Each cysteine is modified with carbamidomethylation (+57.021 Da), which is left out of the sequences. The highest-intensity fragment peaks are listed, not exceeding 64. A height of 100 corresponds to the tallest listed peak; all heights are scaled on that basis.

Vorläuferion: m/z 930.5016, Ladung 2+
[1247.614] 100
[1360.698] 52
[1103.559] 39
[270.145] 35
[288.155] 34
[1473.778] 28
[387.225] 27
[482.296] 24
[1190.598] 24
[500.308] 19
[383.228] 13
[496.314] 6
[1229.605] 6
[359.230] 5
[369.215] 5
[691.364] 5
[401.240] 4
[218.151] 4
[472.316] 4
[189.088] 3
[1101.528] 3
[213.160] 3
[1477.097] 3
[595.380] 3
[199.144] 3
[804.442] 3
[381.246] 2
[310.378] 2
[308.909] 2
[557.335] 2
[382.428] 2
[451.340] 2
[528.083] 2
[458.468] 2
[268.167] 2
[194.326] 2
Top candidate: TSVVLLGSPSDIKSEEAK, secure
Modified residues: none
Precursor error: -0.1 ppm
Matched intensity: 89%
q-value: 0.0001
Protein's organism: Nitrososphaera viennensis
What each peak is:
[1247.614] 100 (y12+)
[1360.698] 52 (y13+)
[1103.559] 39 (y10+)
[270.145] 35 (b3-H2O+)
[288.155] 34 (b3+)
[1473.778] 28 (y14+)
[387.225] 27 (b4+)
[482.296] 24 (b5-H2O+)
[1190.598] 24 (y11+)
[500.308] 19 (b5+)
[383.228] 13 (?)
[496.314] 6 (?)
[1229.605] 6 (y12-H2O+)
[359.230] 5 (a4+)
[369.215] 5 (b4-H2O+)
[691.364] 5 (y6+)
[401.240] 4 (?)
[218.151] 4 (y2+)
[472.316] 4 (a5+)
[189.088] 3 (b2+)
[1101.528] 3 (?)
[213.160] 3 (int VL)
[1477.097] 3 (?)
[595.380] 3 (b6-H2O+)
[199.144] 3 (int VV)
[804.442] 3 (y7+)
[381.246] 2 (?)
[310.378] 2 (?)
[308.909] 2 (?)
[557.335] 2 (?)
[382.428] 2 (?)
[451.340] 2 (?)
[528.083] 2 (?)
[458.468] 2 (?)
[268.167] 2 (?)
[194.326] 2 (?)

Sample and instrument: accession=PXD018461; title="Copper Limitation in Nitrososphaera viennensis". Biological source: Nitrososphaera viennensis EN76. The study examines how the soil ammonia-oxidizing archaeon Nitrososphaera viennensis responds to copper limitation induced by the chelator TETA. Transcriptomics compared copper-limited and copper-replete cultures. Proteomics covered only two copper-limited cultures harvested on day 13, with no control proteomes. Conditions of this sample: strain: EN76; material: cells; treatment: copper limitation (TETA chelator); time: 13 days; extract: TRIzol protein extract. The digest was prepared with trypsin. The instrument was Q Exactive Plus. Processing: isotope clusters collapsed and converted to charge 1; other peaks left as measured.